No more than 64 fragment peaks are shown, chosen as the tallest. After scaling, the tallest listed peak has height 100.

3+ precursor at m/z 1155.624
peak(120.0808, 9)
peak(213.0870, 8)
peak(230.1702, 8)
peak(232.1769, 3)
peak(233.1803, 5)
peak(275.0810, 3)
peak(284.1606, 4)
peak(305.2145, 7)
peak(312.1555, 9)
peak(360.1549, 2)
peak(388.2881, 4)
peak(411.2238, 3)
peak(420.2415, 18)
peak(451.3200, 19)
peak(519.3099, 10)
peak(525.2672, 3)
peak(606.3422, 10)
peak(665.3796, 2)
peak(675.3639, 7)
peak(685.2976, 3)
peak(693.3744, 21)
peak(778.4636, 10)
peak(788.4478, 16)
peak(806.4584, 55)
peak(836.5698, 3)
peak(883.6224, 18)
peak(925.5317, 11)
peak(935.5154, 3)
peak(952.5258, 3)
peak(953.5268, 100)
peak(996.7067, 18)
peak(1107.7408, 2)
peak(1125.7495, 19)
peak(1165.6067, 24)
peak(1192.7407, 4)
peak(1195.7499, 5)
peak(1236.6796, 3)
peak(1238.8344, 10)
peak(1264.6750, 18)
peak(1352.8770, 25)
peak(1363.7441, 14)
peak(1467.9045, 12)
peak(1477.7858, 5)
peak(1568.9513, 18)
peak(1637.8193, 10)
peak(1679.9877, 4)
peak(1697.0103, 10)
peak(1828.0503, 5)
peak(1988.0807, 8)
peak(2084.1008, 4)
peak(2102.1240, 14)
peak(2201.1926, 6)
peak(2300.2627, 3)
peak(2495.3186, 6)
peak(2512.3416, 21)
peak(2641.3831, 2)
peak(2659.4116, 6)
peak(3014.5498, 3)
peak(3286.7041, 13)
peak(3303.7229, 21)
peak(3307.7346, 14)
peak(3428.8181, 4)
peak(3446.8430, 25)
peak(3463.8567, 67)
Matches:
1. (+304.21)-DVSSLFPDVVNC(+57.02)MQTDNLELK(+304.21)K(+304.21)	near certain
Formula: C133[13C]21H253N31[15N]6O47S2
Calculated monoisotopic mass: 3463.8513 Da
Share of listed intensity explained: 77%
Backbone bonds with an ion: 20 of 21
Protein: AP-2 complex subunit beta (Ap2b1, P62944)
Peak identities: 451.3200 is y1, 883.6224 is y2, 996.7067 is y3, 1125.7495 is y4, 1238.8344 is y5, 1352.8770 is y6, 1467.9045 is y7, 1568.9513 is y8, 1697.0103 is y9, 1828.0503 is y10, 1988.0807 is y11, 2102.1240 is y12, 2201.1926 is y13, 2300.2627 is y14, 2512.3416 is y16, 2659.4116 is y17, 420.2415 is b1, 519.3099 is b2, 606.3422 is b3, 693.3744 is b4, 806.4584 is b5, 953.5268 is b6, 1165.6067 is b8, 1264.6750 is b9, 1363.7441 is b10, 1477.7858 is b11, 1637.8193 is b12, 3014.5498 is b21, 1107.7408 is y4-H2O, 1679.9877 is y9-NH3, 2084.1008 is y12-H2O, 2495.3186 is y16-NH3, 2641.3831 is y17-H2O, 675.3639 is b4-H2O, 788.4478 is b5-H2O, 935.5154 is b6-H2O, 665.3796 is a4, 778.4636 is a5, 925.5317 is a6, 1236.6796 is a9, 213.0870 is internal PD, 275.0810 is internal NC(+57.02), 312.1555 is internal PDV, 360.1549 is internal FPD, 411.2238 is internal PDVV, 525.2672 is internal PDVVN, 685.2976 is internal PDVVNC(+57.02), 120.0808 is imm(F), 305.2145 is intact tag

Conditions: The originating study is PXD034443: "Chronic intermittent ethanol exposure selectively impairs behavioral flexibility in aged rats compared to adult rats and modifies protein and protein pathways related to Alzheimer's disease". Sample species: Rattus norvegicus. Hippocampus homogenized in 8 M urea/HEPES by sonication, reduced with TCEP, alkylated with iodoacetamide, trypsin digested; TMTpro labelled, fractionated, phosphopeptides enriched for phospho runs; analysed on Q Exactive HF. Recorded for this sample: material: hippocampus; time: aged (70 weeks old at start); tmt mix: ethanol gavage and water gavage rats; fraction: 8. Enzymatic digestion was performed using trypsin. Data acquired on Q Exactive HF.